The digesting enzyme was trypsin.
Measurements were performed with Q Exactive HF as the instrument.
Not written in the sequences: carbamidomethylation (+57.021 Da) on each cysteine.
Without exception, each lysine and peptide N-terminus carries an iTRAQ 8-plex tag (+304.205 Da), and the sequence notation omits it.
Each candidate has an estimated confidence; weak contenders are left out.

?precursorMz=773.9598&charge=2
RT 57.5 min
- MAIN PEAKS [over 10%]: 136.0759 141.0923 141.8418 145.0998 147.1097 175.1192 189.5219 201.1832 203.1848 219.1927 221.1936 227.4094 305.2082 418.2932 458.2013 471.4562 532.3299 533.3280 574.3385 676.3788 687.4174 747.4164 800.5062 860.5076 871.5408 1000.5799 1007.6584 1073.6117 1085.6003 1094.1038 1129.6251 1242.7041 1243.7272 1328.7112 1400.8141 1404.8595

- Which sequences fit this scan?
  1) LEEAILGTIGAR, near certain

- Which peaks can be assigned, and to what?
  1129.6251 -> y11; 418.2932 -> b1; 1000.5799 -> y10; 871.5408 -> y9; 747.4164 -> b4; 175.1192 -> y1; 574.3385 -> y6; 676.3788 -> b3; 860.5076 -> b5; 687.4174 -> y7; 800.5062 -> y8

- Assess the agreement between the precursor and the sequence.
  From the calculated m/z, 773.9589, an error of +1.1 ppm follows.